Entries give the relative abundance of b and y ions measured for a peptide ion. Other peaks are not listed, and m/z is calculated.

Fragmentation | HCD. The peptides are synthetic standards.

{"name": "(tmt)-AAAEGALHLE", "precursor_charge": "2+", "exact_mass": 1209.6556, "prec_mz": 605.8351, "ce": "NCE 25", "moz": [261.145, 301.207, 398.203, 475.766, 511.287, 532.309, 572.324, 629.346, 639.346, 700.383, 813.467, 950.526], "int": [4, 1, 17, 100, 3, 68, 3, 2, 2, 9, 30, 2], "assignment": ["y2", "b1", "y3", "b8++", "y4", "b9++", "b4", "b5", "y6", "b6", "b7", "b8"]}

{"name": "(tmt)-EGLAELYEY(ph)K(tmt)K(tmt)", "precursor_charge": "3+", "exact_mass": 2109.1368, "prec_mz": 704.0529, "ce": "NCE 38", "moz": [359.213, 367.270, 376.276, 416.234, 488.785, 529.318, 553.307, 600.355, 634.838, 691.380, 729.398, 733.534, 755.902, 791.420, 842.482, 847.962, 867.941, 876.473, 1005.545, 1105.606, 1134.588, 1268.669], "int": [77, 14, 98, 37, 39, 65, 15, 51, 47, 48, 100, 13, 11, 21, 48, 8, 15, 39, 19, 6, 19, 10], "assignment": ["b1", "y2++", "y1", "b2", "y3++", "b3", "y4++", "b4", "y5++", "y6++", "b5", "y2", "y7++", "y8++", "b6", "y9++", "b10++", "y10++", "b7", "y4", "b8", "y5"]}

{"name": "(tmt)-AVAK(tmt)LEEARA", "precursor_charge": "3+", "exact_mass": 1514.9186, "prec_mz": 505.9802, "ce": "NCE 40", "moz": [246.156, 301.207, 317.193, 400.276, 414.789, 446.236, 471.331, 523.314, 535.852, 558.832, 575.278, 600.374, 608.367, 635.892, 688.362, 1045.620, 1116.657], "int": [61, 40, 100, 22, 51, 18, 42, 9, 62, 9, 6, 65, 18, 20, 6, 5, 3], "assignment": ["y2", "b1", "y3", "b2", "b4++", "y4", "b5++", "y7++", "b6++", "y8++", "y5", "b7++", "y9++", "b8++", "y6", "y7", "y8"]}

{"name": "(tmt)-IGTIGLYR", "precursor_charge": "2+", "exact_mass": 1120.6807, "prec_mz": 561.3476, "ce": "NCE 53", "moz": [175.119, 338.182, 343.254, 400.276, 451.266, 501.323, 508.288, 614.407, 621.372, 671.429, 779.441, 784.513], "int": [100, 14, 39, 51, 4, 94, 7, 19, 4, 34, 6, 1], "assignment": ["y1", "y2", "b1", "b2", "y3", "b3", "y4", "b4", "y5", "b5", "y7", "b6"]}

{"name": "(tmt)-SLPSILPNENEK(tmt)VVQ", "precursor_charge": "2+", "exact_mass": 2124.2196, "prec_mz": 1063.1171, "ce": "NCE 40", "moz": [147.076, 317.202, 430.286, 527.339, 614.371, 702.471, 727.455, 831.514, 840.539, 891.014, 945.557, 1074.599, 1188.642, 1285.695, 1398.779, 1423.763], "int": [1, 100, 56, 3, 35, 7, 18, 3, 13, 4, 3, 2, 1, 8, 2, 1], "assignment": ["y1", "b1", "b2", "b3", "b4", "y4", "b5", "y5", "b6", "b12++", "y6", "y7", "y8", "y9", "y10", "b11"]}

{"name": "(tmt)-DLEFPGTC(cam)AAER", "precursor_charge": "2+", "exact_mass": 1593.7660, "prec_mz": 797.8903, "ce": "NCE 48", "moz": [175.119, 304.162, 345.197, 375.199, 446.236, 458.281, 587.324, 606.266, 734.392, 764.336, 861.388, 888.466, 1008.457, 1250.583], "int": [44, 5, 100, 5, 5, 25, 50, 3, 18, 1, 5, 3, 2, 1], "assignment": ["y1", "y2", "b1", "y3", "y4", "b2", "b3", "y5", "b4", "y7", "y8", "b6", "y9", "y11"]}

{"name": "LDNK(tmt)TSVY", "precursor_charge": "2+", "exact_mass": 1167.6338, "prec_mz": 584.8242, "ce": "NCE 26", "moz": [182.081, 229.118, 281.150, 350.713, 368.182, 401.237, 444.753, 494.287, 700.419, 801.467, 826.487, 888.499, 940.530, 987.567, 1055.557], "int": [51, 14, 53, 18, 7, 15, 27, 52, 82, 51, 13, 100, 17, 29, 18], "assignment": ["y1", "b2", "y2", "b4++", "y3", "b5++", "b6++", "b7++", "b4", "b5", "y5", "b6", "y6", "b7", "y7"]}